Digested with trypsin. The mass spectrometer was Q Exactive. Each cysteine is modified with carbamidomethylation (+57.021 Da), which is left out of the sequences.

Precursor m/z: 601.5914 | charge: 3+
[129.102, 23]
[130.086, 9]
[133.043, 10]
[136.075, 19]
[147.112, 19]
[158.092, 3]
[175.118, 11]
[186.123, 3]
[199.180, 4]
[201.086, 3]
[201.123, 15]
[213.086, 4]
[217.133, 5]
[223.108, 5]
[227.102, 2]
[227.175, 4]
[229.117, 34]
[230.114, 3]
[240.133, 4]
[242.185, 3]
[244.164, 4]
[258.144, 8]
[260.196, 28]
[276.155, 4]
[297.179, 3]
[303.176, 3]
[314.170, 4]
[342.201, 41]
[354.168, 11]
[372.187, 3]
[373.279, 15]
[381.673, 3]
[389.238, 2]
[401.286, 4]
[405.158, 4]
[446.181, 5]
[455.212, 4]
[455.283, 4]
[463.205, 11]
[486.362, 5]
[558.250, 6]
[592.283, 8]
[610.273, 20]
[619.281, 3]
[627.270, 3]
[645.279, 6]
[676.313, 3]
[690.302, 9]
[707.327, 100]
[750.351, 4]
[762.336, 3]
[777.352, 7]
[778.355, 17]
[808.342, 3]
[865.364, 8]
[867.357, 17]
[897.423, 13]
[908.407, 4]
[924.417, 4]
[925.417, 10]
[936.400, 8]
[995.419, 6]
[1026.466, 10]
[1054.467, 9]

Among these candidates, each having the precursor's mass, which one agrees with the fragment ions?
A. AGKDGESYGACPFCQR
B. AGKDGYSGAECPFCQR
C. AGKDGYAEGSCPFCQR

AGKDGESYGACPFCQR, option A.

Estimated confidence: 0.99
Fragment assignments: 707.33 [y5], 610.27 [y4], 136.08 [immonium Y], 867.36 [y6], 175.12 [y1], 354.17 [y5(2+)], 463.21 [y3], 133.04 [immonium C(cam)], 690.30 [y5-17], 936.40 [b10], 865.36 [b9], 645.28 [b7], 995.42 [y8], 558.25 [b6], 446.18 [y3-17], 405.16 [internal-CPF], 240.13 [b3-17], 908.41 [a10], 808.34 [b8], 158.09 [y1-17], 186.12 [internal-GK], 627.27 [b7-18], 372.19 [b4], 303.18 [y2]